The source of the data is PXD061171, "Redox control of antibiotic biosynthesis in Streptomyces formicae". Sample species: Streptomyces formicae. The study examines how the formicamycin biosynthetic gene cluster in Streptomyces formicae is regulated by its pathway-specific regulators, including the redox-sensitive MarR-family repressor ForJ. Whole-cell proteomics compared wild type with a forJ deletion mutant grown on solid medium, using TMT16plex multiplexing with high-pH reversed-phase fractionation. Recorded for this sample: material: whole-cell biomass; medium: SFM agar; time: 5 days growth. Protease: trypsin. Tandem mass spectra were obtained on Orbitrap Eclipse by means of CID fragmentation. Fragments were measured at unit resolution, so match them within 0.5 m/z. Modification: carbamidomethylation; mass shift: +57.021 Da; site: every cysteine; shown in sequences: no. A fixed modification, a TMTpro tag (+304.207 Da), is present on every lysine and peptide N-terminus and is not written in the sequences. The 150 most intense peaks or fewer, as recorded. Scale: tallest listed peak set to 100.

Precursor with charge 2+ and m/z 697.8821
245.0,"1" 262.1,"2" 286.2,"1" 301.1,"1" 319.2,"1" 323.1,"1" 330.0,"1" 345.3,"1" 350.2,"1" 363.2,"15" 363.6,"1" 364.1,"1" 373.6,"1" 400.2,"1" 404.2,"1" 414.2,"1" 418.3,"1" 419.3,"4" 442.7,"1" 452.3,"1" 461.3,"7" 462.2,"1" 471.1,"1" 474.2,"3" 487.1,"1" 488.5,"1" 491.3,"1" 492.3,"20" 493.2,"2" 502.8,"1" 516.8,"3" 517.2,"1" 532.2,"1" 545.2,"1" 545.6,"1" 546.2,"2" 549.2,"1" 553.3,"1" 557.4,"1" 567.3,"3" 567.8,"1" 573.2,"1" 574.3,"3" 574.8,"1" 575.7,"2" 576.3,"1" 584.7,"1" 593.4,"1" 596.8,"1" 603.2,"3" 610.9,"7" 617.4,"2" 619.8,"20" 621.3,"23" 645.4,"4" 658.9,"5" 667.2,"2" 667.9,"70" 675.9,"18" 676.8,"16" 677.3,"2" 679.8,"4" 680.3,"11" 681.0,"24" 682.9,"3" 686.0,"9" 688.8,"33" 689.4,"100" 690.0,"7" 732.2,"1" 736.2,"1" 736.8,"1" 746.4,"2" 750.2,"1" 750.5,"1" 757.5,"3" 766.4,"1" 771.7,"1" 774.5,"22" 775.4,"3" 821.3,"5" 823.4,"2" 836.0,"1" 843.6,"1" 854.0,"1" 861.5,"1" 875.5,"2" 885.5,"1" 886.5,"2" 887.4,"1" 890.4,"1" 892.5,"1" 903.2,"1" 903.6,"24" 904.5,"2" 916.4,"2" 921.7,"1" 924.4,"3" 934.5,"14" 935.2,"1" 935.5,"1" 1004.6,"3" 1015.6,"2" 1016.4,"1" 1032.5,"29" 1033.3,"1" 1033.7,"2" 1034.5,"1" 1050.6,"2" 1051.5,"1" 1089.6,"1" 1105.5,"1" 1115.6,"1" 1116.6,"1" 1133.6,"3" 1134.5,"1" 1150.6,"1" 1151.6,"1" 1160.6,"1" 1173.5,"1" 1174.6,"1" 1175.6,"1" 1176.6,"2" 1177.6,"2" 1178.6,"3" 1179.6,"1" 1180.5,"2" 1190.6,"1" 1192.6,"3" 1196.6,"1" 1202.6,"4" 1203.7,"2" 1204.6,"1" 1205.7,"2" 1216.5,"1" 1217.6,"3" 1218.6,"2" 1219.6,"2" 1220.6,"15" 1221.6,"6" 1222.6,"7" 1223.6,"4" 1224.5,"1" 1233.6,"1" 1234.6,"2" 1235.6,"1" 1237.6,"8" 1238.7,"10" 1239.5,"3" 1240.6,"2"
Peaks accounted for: precursor-H2O++ at 689.4; b6 at 1032.5; b5 at 903.6; y5 at 621.3; b4 at 774.5; y4 at 492.3; y3 at 363.2; b8 at 1220.6; y8 at 934.5; b1 at 461.3; b8 M+1 at 1221.6; y7 at 821.3; b8-H2O at 1202.6; b3 at 645.4; b2 at 574.3; b4-NH3 at 757.5; a6 at 1004.6; a8 at 1192.6; y4-H2O at 474.2; b4 M+1 at 775.4; b7 at 1133.6; a4 at 746.4; a5 at 875.5; a3 at 617.4; y4 M+1 at 493.2; b5 M+1 at 904.5; b6 M+1 at 1033.3; b1 M+1 at 462.2; b7 M+1 at 1134.5
Peptide: RIAEEETSR - 99%
PTMs: only the fixed ones; Monoisotopic mass: 1393.7486 Da; Precursor mass error: +0.8 ppm; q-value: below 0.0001; Order taken from the database: none